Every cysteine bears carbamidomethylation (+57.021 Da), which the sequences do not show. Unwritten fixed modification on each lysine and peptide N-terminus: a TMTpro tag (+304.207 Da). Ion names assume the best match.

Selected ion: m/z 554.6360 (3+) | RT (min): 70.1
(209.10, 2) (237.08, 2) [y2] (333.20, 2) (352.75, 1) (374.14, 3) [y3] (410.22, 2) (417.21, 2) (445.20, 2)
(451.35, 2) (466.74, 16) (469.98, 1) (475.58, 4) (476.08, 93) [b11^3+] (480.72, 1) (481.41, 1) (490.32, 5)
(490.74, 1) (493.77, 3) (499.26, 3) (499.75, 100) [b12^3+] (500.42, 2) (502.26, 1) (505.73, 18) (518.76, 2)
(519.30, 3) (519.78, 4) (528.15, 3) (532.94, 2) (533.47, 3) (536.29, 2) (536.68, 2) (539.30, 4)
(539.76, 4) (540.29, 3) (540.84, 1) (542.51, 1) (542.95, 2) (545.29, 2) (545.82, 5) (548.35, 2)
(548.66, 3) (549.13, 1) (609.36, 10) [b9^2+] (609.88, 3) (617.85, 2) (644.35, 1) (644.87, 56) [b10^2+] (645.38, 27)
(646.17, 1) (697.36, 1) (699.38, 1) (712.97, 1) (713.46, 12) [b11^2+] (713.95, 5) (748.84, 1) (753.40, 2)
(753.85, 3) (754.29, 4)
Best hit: AGRDEGTLLAHAF
Assignment confidence: 0.99
Lower-ranked matches: none
Modified residues: only the fixed ones
Cleavages seen: 4 of 12
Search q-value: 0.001
Protein match: Aminotransferase, DegT family (KY5_6967c, A0A291QKK9)
Location: 149-161
Taxon: Streptomyces formicae
Observed mass: 1660.886 Da
Termini: one end was not made by the enzyme
Residues the ladder does not order: A1-L9

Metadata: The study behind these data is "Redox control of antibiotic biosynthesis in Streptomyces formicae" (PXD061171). The sample was taken from Streptomyces formicae. Experimental condition: material: whole-cell biomass; medium: SFM agar; time: 5 days growth. Proteolysis was carried out with trypsin. Fragmentation was carried out by CID, with Orbitrap Eclipse as the instrument. The fragment scans are low resolution (about ±0.5 m/z).